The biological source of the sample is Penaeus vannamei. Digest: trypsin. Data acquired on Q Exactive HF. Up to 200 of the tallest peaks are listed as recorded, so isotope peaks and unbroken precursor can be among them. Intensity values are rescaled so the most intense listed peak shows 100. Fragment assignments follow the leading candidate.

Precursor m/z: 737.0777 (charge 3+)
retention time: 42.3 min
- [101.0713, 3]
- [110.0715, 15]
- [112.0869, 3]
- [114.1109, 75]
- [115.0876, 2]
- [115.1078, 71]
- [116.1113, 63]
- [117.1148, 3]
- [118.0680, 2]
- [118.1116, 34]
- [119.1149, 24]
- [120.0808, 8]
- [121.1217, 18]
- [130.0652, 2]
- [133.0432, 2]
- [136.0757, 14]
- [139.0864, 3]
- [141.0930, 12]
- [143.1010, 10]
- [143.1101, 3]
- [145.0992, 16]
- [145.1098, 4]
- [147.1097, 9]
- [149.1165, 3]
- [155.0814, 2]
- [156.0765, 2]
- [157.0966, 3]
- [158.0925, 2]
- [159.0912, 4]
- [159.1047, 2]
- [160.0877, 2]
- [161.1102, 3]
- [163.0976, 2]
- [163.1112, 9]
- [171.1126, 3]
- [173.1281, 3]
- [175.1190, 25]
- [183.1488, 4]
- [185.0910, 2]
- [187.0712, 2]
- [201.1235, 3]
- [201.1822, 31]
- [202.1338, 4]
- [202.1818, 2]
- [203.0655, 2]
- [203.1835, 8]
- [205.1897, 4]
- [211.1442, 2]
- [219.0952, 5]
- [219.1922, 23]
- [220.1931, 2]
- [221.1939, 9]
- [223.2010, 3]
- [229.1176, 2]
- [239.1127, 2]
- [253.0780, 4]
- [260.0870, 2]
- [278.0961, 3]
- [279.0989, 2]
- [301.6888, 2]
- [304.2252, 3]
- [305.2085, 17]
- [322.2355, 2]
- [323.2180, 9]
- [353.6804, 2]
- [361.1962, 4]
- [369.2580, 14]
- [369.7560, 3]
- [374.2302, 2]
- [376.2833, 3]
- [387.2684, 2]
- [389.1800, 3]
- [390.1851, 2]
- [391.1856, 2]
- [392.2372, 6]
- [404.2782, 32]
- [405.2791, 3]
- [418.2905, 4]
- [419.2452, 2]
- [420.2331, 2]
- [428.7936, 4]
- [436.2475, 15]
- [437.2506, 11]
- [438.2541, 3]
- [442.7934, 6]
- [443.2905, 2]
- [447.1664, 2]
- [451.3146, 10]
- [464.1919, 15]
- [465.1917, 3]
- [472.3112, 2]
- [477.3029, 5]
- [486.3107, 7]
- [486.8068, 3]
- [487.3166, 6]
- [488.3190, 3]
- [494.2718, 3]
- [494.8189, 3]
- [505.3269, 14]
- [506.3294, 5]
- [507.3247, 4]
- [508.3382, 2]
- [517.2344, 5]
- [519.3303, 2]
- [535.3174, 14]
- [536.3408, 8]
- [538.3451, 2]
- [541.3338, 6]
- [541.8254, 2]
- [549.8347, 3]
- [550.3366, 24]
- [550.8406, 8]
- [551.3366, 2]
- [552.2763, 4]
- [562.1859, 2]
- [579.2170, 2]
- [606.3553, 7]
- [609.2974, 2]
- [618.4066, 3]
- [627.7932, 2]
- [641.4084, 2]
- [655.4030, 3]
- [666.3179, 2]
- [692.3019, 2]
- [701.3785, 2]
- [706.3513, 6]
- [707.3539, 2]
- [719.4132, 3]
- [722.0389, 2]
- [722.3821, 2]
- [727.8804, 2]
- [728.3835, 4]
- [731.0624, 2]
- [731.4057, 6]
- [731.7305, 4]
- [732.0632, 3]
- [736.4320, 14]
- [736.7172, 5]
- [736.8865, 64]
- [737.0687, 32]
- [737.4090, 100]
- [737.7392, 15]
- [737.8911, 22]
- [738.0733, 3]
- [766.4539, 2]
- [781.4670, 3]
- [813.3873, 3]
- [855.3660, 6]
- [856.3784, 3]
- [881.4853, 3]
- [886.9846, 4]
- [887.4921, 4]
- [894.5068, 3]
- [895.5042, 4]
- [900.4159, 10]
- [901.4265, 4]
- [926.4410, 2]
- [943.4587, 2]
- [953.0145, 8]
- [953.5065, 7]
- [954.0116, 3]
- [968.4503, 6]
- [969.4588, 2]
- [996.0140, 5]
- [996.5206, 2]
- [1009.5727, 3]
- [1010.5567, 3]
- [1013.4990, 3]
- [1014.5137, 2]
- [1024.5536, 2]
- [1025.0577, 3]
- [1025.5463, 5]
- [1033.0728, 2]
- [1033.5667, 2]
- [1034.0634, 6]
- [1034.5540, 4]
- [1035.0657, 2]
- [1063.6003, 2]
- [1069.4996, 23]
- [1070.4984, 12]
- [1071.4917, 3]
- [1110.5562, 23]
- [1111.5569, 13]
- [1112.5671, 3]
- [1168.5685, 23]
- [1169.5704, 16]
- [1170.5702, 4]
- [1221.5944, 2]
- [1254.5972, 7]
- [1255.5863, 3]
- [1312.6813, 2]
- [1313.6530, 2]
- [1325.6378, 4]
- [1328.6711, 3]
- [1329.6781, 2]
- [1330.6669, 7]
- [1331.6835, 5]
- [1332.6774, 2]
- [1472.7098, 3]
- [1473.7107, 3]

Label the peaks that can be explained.
175.12 -> y1 +R, 552.28 -> y4 +DYV, 666.32 -> y5 +N, 813.39 -> y6 +F, 900.42 -> y7 +S, 1013.50 -> y8 +L, 1110.56 -> y9 +P, 1325.64 -> y11 +SQ, 1472.71 -> y12 +F, 369.26 -> b1(2+) +(itraq8)-K(itraq8), 442.79 -> b2(2+) +F, 486.31 -> b3(2+) +S, 550.34 -> b4(2+) +Q, 655.40 -> b6(2+) +PL, 886.98 -> b10(2+), 158.09 -> y1-NH3, 1221.59 -> y10-NH3, 477.30 -> b3-H2O(2+), 541.33 -> b4-H2O(2+), 541.83 -> b4-NH3(2+), 731.06 -> p-H2O(3+), 731.41 -> p-NH3(3+), 101.07 -> immonium Q, 112.09 -> immonium R-NH3, 136.08 -> immonium Y, 305.21 -> tag ion, 114.11 -> reporter, 115.11 -> reporter, 116.11 -> reporter, 117.11 -> reporter, 118.11 -> reporter, 119.11 -> reporter, 121.12 -> reporter, 369.76 -> b1(2+) isotope, 550.84 -> b4(2+) isotope, 887.49 -> b10(2+) isotope, 901.43 -> y7 isotope, 1111.56 -> y9 isotope, 1112.57 -> y9 2nd isotope, 1473.71 -> y12 isotope

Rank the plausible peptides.
(itraq8)-K(itraq8)FSQPLSFNDYVR
Conf.: 99%
Other candidates: nothing close

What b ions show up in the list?
b1, b2, b3, b4, b6 and b10.

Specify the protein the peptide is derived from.
Trypsinogen 2 (C7M84_012950, A0A3R7M136), residues 134 to 146 (not unique: other genes encoding it, 4).